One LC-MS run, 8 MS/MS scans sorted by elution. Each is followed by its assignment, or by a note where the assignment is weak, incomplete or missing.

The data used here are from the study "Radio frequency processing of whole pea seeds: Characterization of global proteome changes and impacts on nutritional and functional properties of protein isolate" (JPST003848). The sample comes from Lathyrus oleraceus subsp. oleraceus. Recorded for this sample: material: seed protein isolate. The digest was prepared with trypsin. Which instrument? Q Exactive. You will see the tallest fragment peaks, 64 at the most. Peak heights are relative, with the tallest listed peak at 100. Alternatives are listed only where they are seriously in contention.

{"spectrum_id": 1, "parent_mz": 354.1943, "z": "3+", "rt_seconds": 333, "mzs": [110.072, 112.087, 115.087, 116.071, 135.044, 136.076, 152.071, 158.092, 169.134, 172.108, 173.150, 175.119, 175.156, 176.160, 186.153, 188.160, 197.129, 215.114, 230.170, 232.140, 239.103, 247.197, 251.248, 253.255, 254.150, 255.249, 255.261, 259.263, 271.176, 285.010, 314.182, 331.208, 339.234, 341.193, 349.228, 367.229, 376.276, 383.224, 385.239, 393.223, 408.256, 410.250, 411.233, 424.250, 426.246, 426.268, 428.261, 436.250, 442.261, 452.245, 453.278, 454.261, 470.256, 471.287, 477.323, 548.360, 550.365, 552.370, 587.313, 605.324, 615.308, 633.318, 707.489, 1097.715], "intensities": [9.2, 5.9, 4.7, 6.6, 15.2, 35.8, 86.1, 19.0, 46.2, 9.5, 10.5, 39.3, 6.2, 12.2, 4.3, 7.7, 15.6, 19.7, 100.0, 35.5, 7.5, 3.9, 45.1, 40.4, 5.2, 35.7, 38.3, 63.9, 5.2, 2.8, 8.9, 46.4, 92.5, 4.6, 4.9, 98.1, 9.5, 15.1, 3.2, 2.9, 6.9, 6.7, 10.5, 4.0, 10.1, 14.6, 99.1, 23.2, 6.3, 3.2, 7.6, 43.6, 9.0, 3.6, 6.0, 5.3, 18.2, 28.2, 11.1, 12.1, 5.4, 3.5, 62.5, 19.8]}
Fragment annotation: none made
Assignment: unidentified

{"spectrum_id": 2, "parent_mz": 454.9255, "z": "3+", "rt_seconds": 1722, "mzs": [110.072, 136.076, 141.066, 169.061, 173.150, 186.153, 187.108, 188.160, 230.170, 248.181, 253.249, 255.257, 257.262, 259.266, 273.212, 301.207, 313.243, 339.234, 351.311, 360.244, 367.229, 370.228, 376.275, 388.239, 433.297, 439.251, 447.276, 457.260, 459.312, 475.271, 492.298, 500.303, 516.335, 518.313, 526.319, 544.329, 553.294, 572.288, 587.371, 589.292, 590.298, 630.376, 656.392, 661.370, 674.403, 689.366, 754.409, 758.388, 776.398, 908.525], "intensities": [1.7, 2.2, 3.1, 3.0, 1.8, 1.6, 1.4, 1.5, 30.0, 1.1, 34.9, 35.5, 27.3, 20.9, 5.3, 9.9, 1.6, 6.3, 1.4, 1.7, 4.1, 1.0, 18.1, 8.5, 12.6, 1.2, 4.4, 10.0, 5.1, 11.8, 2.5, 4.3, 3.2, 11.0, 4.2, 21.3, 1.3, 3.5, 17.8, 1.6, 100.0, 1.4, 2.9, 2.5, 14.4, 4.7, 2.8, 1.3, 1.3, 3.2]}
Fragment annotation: y1 +K[+229.1629] = 376.28, y2 +G = 433.30, y3 +T[-18.0106] = 516.34, y4 +A = 587.37, y5 +S = 674.40, b1 +[+229.1629]-A = 301.21, b2 +S = 388.24, b3 +S = 475.27, b4 +D = 590.30, b5 +V = 689.37, b6 +S = 776.40, y5-H2O = 656.39, b2-H2O = 370.23, b3-H2O = 457.26, b4-H2O = 572.29, b6-H2O = 758.39, a1 = 273.21, a2 = 360.24, a3 = 447.28, a5 = 661.37, int. T[-18.0106]G = 141.07, int. VS = 187.11, tag ion = 230.17
Assignment: [+229.1629]-ASSDVSAT[-18.0106]GK[+229.1629]
Conf.: very likely
Also possible: none close
Calculated monoisotopic mass: 1361.7556 Da
Residues whose order the peaks leave open: none

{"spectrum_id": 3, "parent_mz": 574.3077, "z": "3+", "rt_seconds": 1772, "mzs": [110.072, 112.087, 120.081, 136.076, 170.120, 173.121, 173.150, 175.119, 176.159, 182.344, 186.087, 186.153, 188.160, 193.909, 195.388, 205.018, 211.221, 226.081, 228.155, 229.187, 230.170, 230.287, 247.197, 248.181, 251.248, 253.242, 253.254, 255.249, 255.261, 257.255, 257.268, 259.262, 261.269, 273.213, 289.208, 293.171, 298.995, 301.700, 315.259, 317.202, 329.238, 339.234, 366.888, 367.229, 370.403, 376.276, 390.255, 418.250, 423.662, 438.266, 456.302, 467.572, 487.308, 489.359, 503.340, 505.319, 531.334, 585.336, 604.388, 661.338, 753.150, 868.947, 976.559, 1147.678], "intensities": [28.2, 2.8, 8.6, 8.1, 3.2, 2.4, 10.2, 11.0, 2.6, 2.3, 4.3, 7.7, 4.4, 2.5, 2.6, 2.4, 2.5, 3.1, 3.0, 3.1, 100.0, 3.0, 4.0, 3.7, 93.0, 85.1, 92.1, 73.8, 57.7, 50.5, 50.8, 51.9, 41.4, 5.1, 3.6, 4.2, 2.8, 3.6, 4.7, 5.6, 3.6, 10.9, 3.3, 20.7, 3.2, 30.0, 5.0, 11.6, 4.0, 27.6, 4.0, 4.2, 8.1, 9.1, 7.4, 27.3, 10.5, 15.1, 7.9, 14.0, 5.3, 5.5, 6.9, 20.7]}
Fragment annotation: y1 +K[+229.1629] = 376.28, y2 +E = 505.32, y3 +V = 604.39, b1 +[+229.1629]-H = 367.23, b2 +A = 438.27, b3 +F = 585.34, b3^2+ = 293.17, y2-H2O = 487.31, a1 = 339.23, imm H = 110.07, imm F = 120.08, tag ion = 230.17
Assignment: [+229.1629]-HAFSGGQDSVEK[+229.1629] picked at isotope +1
Conf.: near certain
Also possible: none close
Calculated monoisotopic mass: 1718.8993 Da
Residues whose order the peaks leave open: S4-S9

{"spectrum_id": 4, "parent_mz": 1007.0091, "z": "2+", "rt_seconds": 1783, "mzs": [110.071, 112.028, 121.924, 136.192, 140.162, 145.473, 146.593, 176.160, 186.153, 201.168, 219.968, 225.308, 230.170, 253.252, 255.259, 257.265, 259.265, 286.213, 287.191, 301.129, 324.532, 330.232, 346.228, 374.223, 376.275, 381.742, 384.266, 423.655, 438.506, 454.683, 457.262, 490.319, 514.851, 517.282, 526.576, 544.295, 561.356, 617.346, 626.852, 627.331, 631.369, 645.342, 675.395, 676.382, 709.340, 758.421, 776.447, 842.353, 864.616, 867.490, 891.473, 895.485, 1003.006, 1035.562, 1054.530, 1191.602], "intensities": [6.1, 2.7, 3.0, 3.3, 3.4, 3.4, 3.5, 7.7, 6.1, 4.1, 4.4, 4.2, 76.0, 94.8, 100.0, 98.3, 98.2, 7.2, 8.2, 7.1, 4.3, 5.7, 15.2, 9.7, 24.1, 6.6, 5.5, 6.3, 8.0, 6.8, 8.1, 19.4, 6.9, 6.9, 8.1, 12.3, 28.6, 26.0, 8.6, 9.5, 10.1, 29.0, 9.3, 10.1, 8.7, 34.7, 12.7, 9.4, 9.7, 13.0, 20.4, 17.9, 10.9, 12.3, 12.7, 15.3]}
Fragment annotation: y1 +K[+229.1629] = 376.28, y2 +N = 490.32, y3 +A = 561.36, y4 +N = 675.40, y5 +T = 776.45, y6 +N[+0.9840] = 891.47, y7 +Y = 1054.53, y8 +H = 1191.60, b1 +[+229.1629]-G = 287.19, b2 +S = 374.22, b5 +M[+15.9949]ST = 709.34, b3-CH4SO = 457.26, b4-CH4SO = 544.30, b5-CH4SO = 645.34, b6-CH4SO = 758.42, b7-CH4SO = 895.49, a2 = 346.23, imm H = 110.07, tag ion = 230.17
Assignment: [+229.1629]-GSM[+15.9949]STIHYN[+0.9840]TNANK[+229.1629]
Conf.: very likely
Also possible: none close
Calculated monoisotopic mass: 2012.0039 Da
Residues whose order the peaks leave open: M3-T5

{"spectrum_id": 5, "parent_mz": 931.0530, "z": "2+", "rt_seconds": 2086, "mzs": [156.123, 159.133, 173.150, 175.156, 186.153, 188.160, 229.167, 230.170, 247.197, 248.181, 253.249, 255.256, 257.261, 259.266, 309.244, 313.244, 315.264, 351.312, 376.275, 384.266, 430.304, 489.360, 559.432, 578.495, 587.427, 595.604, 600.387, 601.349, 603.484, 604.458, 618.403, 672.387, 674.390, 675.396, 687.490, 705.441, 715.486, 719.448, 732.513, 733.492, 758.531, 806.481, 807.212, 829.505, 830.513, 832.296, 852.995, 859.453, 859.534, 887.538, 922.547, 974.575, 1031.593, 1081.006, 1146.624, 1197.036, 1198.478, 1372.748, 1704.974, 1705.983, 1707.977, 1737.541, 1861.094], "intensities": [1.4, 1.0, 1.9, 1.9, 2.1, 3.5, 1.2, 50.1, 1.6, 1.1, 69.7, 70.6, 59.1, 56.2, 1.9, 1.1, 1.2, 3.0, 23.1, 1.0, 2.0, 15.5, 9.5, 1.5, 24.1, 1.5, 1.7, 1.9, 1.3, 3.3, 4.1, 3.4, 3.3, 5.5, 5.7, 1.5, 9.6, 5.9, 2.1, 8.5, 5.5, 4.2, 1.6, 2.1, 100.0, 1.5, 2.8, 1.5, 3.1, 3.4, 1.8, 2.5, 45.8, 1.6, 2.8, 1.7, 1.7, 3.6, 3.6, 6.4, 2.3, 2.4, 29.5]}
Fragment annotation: y1 +K[+229.1629] = 376.28, y2 +I = 489.36, y3 +E = 618.40, y4 +T = 719.45, y5 +S = 806.48, y7 +PA = 974.58, y8 +G = 1031.59, y9 +N[+0.9840] = 1146.62, b1 +[+229.1629]-K[+229.1629] = 587.43, b2 +Q = 715.49, b3 +N[+0.9840] = 830.51, b4 +G = 887.54, b9 = 1372.75, y3-H2O = 600.39, a1 = 559.43, a2 = 687.49, a4 = 859.53, parent-NH3^2+ = 922.55, parent = 1861.09, tag ion = 230.17
Assignment: [+229.1629]-K[+229.1629]QN[+0.9840]GPASTEIK[+229.1629]
Conf.: near certain
Also possible: none close
Calculated monoisotopic mass: 1860.0925 Da
Residues whose order the peaks leave open: P5-A6

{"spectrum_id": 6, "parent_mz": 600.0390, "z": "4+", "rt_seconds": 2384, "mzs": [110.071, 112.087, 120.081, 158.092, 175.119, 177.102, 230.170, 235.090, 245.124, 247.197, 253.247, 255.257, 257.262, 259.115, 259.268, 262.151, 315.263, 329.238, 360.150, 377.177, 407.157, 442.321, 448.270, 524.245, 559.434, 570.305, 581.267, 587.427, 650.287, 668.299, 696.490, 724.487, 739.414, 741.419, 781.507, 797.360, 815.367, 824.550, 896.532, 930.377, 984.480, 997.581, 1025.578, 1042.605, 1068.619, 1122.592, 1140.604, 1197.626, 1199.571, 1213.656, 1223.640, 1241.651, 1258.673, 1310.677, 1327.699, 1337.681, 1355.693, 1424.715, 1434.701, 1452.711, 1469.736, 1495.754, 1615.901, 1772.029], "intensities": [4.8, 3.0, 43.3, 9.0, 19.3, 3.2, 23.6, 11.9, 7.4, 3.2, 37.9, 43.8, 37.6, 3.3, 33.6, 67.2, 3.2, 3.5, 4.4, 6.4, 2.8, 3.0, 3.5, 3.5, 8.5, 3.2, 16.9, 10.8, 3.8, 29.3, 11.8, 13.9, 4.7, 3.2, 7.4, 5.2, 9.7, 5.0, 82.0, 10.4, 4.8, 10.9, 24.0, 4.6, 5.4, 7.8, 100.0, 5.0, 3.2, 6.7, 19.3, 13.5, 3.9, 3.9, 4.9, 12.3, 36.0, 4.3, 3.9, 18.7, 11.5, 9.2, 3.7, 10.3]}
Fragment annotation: none made
Assignment: no reliable match

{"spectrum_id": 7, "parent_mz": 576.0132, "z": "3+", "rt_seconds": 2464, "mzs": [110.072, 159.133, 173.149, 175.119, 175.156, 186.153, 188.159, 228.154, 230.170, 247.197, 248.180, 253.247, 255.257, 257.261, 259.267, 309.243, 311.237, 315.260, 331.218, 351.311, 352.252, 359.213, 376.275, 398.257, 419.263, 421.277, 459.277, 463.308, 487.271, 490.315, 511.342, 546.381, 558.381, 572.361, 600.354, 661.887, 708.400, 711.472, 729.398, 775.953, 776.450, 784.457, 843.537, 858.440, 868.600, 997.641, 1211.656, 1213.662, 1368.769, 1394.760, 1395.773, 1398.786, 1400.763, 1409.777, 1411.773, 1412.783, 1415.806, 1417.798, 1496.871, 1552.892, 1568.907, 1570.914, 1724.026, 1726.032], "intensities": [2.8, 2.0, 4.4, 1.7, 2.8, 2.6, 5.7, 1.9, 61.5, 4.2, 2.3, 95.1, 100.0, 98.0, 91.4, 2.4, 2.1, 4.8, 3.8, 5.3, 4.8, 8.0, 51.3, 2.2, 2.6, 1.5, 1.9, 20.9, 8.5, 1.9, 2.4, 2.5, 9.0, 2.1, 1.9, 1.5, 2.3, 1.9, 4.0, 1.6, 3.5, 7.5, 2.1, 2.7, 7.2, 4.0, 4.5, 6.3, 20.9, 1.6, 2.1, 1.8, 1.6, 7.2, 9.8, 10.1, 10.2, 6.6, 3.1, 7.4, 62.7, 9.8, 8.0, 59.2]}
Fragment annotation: none made
Assignment: unidentified

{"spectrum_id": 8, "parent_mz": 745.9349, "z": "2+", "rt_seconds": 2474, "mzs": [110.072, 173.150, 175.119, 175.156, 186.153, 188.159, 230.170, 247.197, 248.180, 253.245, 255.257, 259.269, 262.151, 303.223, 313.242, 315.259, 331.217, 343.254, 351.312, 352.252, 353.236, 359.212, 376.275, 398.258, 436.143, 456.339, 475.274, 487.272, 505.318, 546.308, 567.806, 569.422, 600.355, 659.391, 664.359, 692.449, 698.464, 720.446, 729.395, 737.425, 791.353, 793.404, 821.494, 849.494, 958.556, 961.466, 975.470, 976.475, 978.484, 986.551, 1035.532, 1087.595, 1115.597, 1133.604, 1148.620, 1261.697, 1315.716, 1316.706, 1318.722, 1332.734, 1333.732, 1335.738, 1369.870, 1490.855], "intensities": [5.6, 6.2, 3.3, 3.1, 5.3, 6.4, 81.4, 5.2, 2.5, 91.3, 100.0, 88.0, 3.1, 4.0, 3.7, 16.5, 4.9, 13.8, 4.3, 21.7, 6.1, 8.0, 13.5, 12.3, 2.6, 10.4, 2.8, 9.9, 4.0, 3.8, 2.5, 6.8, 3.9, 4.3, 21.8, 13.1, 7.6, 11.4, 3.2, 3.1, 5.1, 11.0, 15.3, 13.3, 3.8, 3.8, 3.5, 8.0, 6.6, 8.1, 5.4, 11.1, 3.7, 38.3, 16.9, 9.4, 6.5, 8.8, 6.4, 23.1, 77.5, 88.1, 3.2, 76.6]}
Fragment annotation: y1 +K[+229.1629] = 376.28, y2 +E = 505.32, y4 +E[+21.9819]H = 793.40, y6 +LE = 1035.53, y7 +L = 1148.62, b1 +[+229.1629]-I = 343.25, b2 +L = 456.34, b3 +L = 569.42, b4 +E = 698.46, b5 +E[+21.9819] = 849.49, b6 +H = 986.55, b7 +E = 1115.60, a1 = 315.26, a5 = 821.49, a6 = 958.56, a7 = 1087.60, parent-NH3^2+ = 737.43, parent = 1490.86, imm H = 110.07, tag ion = 230.17
Assignment: [+229.1629]-ILLEEHEK[+229.1629] + a sodium ion in place of a proton (+21.982 Da) (site open)
Conf.: toss-up
Also possible: none close